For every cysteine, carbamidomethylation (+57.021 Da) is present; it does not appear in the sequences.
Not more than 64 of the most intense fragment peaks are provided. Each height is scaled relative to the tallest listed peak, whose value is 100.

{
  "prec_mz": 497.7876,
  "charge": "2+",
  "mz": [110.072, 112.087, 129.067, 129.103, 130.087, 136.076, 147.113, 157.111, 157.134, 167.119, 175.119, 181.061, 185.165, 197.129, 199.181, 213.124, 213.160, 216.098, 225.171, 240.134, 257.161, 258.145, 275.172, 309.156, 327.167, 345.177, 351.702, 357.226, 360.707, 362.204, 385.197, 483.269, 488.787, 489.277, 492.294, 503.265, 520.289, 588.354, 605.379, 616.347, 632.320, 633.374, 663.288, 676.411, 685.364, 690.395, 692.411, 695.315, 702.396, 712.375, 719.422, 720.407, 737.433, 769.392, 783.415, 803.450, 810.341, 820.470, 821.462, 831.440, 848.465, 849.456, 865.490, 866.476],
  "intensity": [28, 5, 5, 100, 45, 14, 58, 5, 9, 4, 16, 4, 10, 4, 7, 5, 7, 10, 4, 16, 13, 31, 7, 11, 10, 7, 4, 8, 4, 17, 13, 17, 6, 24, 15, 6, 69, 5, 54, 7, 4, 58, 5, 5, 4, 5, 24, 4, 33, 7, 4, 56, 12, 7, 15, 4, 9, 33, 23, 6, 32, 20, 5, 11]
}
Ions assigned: 147.113 -> y1+ +K; 275.172 -> y2+ +Q; 362.204 -> y3+ +S; 357.226 -> b3+ +RLS; 520.289 -> b4+ +Y; 633.374 -> b5+ +I; 720.407 -> b6+ +S; 360.707 -> b6++; 848.465 -> b7+ +Q; 129.103 -> y1-H2O+; 130.087 -> y1-NH3+; 257.161 -> y2-H2O+; 258.145 -> y2-NH3+; 345.177 -> y3-NH3+; 503.265 -> b4-NH3+; 616.347 -> b5-NH3+; 702.396 -> b6-H2O+; 351.702 -> b6-H2O++; 831.440 -> b7-NH3+; 492.294 -> a4+; 605.379 -> a5+; 692.411 -> a6+; 820.470 -> a7+; 488.787 -> p-H2O++; 489.277 -> p-NH3++; 216.098 -> SQ internal; 112.087 -> immonium R-NH3; 136.076 -> immonium Y
Possible identities:
  RLSYISQK, almost certain, 99%
Modified residues: none; Theoretical neutral mass: 993.5607 Da; Mass error: -0.1 ppm; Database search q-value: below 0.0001; Protein: Laminin subunit gamma-2 (LAMC2, Q13753); Residues: 975-982; Organism: Homo sapiens

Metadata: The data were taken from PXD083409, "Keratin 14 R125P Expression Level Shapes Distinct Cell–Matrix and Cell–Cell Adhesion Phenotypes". Species of origin: Homo sapiens. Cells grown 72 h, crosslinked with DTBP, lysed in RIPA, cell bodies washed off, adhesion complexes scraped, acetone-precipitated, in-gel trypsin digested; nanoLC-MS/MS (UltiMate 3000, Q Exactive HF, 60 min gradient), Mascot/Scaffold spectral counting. Recorded for this sample: material: integrin adhesion complexes from keratinocytes; time: 72 h culture; extract: DTBP-crosslinked integrin adhesion complex isolation, in-gel trypsin digestion. The protein sample was treated with trypsin for digestion. The data come from Q Exactive HF.